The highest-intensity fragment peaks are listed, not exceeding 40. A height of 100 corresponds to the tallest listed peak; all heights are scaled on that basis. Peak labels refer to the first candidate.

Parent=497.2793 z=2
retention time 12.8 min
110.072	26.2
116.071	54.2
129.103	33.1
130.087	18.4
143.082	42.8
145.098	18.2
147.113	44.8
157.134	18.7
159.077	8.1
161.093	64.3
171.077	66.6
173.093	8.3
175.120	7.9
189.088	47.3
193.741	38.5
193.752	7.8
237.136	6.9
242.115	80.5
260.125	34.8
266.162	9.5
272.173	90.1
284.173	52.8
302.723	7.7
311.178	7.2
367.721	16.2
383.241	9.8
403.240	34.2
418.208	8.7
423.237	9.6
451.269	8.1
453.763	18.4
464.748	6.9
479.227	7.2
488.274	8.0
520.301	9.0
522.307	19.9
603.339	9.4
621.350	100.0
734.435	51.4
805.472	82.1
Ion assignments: 147.113 y1 +K, 284.173 y2 +H, 383.241 y3 +V, 520.301 y4 +H, 621.350 y5 +T, 311.178 y5++, 734.435 y6 +I, 367.721 y6++, 805.472 y7 +A, 403.240 y7++, 453.763 y8++ +T, 189.088 b2 +ST, 260.125 b3 +A, 129.103 y1-H2O, 130.087 y1-NH3, 266.162 y2-H2O, 603.339 y5-H2O, 171.077 b2-H2O, 242.115 b3-H2O, 161.093 a2, 488.274 parent-H2O++, 145.098 internal TA-CO, 173.093 internal TA, 237.136 internal HV, 423.237 internal AITH, 451.269 internal ITHV, 110.072 imm(H)
Match: STAITHVHK
Confidence: 0.99
Modified residues: none; Error: +3.7 ppm; Matched intensity: 73%; Protein match: Multiple coagulation factor deficiency protein 2 (MCFD2, Q8NI22); Position in protein: 94-102; Organism: Homo sapiens; Neutral mass: 992.544 Da; Residues whose order the peaks leave open: none

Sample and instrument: The sample originates from Homo sapiens. Sample conditions: material: saliva; clinical group: healthy. Note that fragmentation was by HCD.